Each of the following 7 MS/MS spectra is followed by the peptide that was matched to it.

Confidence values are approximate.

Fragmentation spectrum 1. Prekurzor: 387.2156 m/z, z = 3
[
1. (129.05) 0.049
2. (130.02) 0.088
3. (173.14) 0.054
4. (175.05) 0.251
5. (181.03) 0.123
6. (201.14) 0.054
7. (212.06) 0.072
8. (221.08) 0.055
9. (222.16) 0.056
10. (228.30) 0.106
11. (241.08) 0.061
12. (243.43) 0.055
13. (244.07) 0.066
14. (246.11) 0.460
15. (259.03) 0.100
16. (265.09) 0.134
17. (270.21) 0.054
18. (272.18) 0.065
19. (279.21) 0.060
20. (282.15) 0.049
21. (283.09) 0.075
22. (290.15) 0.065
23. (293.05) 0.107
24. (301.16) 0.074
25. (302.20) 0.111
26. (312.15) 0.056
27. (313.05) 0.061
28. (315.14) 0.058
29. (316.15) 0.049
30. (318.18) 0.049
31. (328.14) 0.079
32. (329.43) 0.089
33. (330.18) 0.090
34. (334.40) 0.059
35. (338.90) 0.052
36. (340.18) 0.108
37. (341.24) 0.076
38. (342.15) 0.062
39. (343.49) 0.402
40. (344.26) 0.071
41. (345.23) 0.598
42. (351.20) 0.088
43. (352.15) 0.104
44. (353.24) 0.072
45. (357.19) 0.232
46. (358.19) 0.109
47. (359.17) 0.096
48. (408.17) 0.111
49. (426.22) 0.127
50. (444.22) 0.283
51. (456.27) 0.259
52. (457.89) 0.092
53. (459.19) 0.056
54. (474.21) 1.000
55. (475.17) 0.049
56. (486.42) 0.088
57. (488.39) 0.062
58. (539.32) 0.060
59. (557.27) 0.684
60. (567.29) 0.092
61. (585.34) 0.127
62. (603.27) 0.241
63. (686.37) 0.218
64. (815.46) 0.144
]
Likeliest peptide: KVESLEEVAR
Match confidence: 0.99
Other possibilities: none in contention
Peak labels: 173.14: y3++; 175.05: y1; 246.11: y2; 279.21: b5++; 302.20: y5++; 328.14: y3-NH3; 340.18: b3-NH3; 343.49: b6++; 345.23: y3; 357.19: b3; 408.17: b7++; 426.22: b4-H2O; 444.22: b4; 456.27: y4-H2O; 457.89: b8++ or y8-H2O++; 474.21: y4; 475.17: y4 13C; 539.32: b5-H2O; 557.27: b5; 603.27: y5; 686.37: b6; 815.46: b7

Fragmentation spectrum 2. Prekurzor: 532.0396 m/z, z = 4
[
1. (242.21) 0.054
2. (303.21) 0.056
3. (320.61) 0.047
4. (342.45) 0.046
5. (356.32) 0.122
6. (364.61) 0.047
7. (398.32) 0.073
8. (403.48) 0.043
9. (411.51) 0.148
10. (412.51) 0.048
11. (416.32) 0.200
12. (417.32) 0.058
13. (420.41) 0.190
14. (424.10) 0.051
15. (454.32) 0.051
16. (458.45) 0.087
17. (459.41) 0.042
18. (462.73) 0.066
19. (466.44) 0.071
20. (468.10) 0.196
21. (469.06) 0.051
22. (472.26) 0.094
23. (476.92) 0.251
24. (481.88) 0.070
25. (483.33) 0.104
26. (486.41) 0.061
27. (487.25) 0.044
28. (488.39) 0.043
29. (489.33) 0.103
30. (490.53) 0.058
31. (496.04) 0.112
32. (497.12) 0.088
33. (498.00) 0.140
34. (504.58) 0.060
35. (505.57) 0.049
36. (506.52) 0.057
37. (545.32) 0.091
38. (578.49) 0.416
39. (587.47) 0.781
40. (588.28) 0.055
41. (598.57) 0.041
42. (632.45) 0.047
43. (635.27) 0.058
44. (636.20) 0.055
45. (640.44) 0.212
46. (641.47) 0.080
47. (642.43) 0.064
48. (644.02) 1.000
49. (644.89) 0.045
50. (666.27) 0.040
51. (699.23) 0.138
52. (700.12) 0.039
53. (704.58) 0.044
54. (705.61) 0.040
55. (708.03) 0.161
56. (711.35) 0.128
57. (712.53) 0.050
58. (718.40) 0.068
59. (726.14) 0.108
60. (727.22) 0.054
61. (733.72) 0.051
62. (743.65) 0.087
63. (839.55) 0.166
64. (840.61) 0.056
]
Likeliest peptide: LRQLEAQLEEKNQELQR
Match confidence: 0.99
Other possibilities: none in contention
Peak labels: 242.21: a2; 303.21: y2; 356.32: b6++; 416.32: y3; 417.32: y3 13C; 420.41: b7++; 458.45: y7++; 476.92: b8++; 496.04: y12+++; 545.32: y4; 578.49: y9-H2O++; 587.47: y9++; 640.44: b5; 641.47: b5 13C; 644.02: y10++; 708.03: y11++; 711.35: b6; 712.53: b6 13C; 743.65: y12++; 839.55: b7; 840.61: b7 13C

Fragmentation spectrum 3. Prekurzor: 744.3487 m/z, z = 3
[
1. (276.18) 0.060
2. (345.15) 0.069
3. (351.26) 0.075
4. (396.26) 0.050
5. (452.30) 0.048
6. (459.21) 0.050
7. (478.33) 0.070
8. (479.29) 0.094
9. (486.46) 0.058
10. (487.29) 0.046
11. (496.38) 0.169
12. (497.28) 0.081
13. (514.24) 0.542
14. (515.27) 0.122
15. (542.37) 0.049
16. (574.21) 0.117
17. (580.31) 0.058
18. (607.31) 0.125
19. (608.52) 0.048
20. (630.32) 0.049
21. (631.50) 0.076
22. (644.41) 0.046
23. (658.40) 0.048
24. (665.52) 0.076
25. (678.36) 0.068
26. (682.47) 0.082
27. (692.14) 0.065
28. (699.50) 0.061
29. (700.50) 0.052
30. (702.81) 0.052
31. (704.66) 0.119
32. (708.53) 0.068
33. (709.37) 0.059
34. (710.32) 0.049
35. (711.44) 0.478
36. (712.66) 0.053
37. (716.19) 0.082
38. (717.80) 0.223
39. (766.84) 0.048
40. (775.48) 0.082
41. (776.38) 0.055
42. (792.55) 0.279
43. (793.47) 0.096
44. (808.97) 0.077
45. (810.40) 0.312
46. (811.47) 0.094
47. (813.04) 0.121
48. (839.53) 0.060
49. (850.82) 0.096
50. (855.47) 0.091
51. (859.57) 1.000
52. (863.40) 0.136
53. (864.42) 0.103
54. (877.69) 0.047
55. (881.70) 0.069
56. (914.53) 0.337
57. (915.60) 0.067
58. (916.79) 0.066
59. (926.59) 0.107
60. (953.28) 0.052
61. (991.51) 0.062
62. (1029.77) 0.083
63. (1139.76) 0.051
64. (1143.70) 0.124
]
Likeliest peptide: TQQGVPAQPADFQANAESDTR
Match confidence: 0.99
Other possibilities: none in contention
Peak labels: 276.18: y2; 478.33: y4; 496.38: y9++ or b5-H2O; 514.24: b5; 515.27: b5 13C; 607.31: y5; 678.36: y6; 682.47: b7; 711.44: y13++; 775.48: y14++; 792.55: y7 or b8-H2O; 810.40: b8; 811.47: b8 13C; 813.04: b16++; 859.57: y16++; 863.40: y8; 991.51: y9

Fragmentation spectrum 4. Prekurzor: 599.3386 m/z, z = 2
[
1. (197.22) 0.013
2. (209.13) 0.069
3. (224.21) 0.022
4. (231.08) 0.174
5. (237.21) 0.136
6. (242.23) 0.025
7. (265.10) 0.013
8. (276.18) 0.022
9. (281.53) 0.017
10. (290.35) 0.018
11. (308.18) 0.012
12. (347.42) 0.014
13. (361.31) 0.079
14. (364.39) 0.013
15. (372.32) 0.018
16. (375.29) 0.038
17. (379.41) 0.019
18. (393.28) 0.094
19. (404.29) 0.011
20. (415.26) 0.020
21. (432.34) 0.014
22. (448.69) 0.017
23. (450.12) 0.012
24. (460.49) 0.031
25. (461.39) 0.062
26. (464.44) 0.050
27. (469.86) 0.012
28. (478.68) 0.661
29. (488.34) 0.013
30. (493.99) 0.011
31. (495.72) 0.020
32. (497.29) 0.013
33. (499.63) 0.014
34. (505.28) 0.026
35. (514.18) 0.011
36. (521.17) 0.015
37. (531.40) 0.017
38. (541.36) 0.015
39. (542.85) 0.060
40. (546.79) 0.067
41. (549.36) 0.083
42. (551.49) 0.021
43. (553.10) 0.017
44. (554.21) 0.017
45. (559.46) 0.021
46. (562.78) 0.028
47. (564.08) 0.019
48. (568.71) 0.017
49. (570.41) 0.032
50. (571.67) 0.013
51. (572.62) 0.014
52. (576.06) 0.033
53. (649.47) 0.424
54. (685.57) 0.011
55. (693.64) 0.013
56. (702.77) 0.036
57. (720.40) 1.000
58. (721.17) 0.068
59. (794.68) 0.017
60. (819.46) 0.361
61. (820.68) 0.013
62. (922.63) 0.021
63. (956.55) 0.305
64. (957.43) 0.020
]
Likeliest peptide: IKHVAGSTQTR
Match confidence: 0.99
Other possibilities: none in contention
Peak labels: 224.21: b2-H2O; 242.23: b2; 276.18: y2; 361.31: b3-H2O; 461.39: b4-NH3; 478.68: y9++; 505.28: y4; 542.85: y10++; 549.36: b5; 649.47: y6; 720.40: y7; 819.46: y8; 922.63: b9; 956.55: y9; 957.43: y9 13C

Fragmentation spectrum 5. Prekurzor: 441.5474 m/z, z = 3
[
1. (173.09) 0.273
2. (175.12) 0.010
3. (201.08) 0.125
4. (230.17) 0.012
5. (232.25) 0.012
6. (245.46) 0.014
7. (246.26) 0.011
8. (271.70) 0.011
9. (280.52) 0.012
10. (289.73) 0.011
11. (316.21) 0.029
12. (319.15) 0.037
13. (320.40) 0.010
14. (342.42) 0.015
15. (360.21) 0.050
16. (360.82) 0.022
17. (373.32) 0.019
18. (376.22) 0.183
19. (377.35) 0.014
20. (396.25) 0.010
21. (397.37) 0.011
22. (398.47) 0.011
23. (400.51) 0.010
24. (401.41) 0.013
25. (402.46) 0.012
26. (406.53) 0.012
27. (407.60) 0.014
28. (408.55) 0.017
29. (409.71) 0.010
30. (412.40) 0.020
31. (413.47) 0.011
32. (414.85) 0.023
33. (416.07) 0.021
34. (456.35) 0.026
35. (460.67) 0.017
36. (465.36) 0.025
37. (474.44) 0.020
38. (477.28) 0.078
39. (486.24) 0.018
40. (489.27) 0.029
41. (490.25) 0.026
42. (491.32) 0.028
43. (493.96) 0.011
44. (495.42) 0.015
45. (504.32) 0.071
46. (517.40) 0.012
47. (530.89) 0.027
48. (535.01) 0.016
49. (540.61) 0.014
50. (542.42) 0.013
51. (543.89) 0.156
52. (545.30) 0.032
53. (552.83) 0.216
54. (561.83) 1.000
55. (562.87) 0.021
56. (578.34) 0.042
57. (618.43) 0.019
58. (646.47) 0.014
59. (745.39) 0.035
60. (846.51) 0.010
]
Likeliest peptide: SLDSRGETTGSGR
Match confidence: 0.99
Other possibilities: none in contention
Peak labels: 173.09: a2; 201.08: b2; 316.21: b3; 319.15: y3; 376.22: y4; 377.35: y4 13C; 414.85: b8-H2O++; 465.36: b9-H2O++; 474.44: b9++; 477.28: y5; 504.32: y10++; 552.83: y11-H2O++; 561.83: y11++; 578.34: y6; 745.39: b7

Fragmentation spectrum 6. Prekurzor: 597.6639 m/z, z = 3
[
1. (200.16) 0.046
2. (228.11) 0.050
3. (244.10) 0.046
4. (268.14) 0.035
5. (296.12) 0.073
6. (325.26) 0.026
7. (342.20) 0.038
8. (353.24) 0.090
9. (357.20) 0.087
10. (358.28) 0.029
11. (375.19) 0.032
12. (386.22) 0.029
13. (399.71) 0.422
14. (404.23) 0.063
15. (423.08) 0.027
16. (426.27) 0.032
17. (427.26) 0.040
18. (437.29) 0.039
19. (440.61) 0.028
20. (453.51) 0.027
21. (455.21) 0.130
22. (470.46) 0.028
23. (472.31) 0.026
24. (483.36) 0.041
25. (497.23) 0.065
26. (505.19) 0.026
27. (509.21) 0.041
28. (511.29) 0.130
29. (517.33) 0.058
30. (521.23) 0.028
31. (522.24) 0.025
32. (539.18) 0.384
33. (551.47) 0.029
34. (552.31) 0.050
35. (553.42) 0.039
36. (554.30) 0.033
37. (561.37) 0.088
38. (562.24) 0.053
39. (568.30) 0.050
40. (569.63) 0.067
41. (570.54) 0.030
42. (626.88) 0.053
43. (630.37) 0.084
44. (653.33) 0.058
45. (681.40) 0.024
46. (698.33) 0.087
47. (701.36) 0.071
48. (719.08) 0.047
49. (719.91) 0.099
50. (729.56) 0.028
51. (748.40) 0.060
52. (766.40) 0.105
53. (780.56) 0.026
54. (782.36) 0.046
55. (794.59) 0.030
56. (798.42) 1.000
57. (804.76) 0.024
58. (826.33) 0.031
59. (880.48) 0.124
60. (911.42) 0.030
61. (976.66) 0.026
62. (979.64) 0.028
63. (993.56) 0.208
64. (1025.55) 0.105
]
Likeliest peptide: [Gln->pyro-Glu]-QAIGWNINIPALLQEK
Match confidence: 0.99
Other possibilities: none in contention
Peak labels: 268.14: a3; 296.12: b3; 353.24: b4; 386.22: y3-H2O; 399.71: y7++; 404.23: y3; 497.23: b9++; 511.29: a5; 517.33: y4; 521.23: b5-H2O; 539.18: b5; 626.88: y11++; 630.37: y5; 653.33: b6; 701.36: y6; 719.91: y12++; 766.40: b7; 798.42: y7; 880.48: b8; 993.56: b9; 1025.55: y9

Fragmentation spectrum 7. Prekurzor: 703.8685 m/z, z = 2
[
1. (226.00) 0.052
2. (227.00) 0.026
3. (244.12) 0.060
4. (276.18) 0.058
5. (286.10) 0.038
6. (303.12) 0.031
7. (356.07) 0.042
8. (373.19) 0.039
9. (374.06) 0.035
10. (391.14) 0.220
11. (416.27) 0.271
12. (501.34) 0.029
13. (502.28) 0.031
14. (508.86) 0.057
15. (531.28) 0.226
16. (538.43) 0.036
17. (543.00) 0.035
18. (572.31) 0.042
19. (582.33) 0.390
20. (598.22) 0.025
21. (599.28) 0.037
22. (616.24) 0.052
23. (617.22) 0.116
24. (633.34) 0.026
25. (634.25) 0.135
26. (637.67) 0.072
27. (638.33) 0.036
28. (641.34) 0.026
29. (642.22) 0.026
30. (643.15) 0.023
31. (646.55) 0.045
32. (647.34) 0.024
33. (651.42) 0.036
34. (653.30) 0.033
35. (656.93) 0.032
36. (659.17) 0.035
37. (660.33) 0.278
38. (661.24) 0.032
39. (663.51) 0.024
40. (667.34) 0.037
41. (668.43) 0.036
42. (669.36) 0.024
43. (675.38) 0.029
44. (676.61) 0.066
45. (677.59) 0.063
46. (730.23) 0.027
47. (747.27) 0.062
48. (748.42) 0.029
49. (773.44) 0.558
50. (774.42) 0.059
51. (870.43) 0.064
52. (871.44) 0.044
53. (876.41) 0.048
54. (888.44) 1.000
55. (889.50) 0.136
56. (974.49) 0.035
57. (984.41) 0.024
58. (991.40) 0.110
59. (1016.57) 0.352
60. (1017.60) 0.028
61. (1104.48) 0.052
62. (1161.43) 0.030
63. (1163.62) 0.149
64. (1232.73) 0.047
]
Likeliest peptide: NEFKDLEDIKR
Match confidence: 0.99
Other possibilities: none in contention
Peak labels: 226.00: b2-H2O; 244.12: b2; 286.10: y2-NH3; 303.12: y2; 373.19: b3-H2O; 391.14: b3; 416.27: y3; 501.34: b4-H2O; 502.28: b4-NH3; 508.86: y8++; 531.28: y4; 582.33: y9++; 616.24: b5-H2O; 617.22: b5-NH3; 634.25: b5; 660.33: y5; 661.24: y5 13C; 730.23: b6-NH3; 747.27: b6; 748.42: b6 13C; 773.44: y6; 774.42: y6 13C; 870.43: y7-H2O; 876.41: b7; 888.44: y7; 889.50: y7 13C; 991.40: b8; 1016.57: y8; 1017.60: y8 13C; 1104.48: b9; 1163.62: y9; 1232.73: b10

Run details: The study's record names Mus musculus and Rattus norvegicus. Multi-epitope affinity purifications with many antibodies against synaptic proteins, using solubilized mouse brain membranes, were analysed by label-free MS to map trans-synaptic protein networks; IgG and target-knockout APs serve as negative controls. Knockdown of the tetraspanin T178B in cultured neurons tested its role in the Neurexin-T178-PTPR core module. Experimental condition: material: brain membrane fraction; treatment: affinity purification with anti-NRX1-3; method: Orbitrap Elite, CID top10. The enzyme used for digestion was trypsin. Fragment tolerance: 0.5 m/z.